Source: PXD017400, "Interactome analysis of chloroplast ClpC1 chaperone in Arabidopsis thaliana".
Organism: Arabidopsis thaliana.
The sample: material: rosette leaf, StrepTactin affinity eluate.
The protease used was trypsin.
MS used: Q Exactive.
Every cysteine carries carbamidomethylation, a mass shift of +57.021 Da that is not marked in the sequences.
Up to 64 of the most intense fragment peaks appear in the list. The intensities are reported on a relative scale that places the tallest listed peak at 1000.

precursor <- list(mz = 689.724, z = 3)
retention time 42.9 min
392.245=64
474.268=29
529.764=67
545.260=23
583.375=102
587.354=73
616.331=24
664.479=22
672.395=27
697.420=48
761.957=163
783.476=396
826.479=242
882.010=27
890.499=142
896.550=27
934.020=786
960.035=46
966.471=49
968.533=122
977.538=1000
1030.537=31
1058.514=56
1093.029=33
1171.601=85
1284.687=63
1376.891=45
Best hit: ISSQEELDRLLPVLEAVR 99%
PTMs: none | Elemental formula: C90H155N25O30 | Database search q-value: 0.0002 | Measured neutral mass: 2066.150 Da | Stretches of unproven order: E6-D8, P12-V13, E15-R18
Fragment matches: 474.268 y4, 587.354 y5 +L, 783.476 y7 +PV, 392.245 y7^2, 896.550 y8 +L, 583.375 y10^2 +RL, 761.957 y13^2 +ELD, 826.479 y14^2 +E, 890.499 y15^2 +Q, 934.020 y16^2 +S, 977.538 y17^2 +S, 545.260 b5, 1058.514 b9, 529.764 b9^2, 1171.601 b10 +L, 1284.687 b11 +L, 968.533 y17-18^2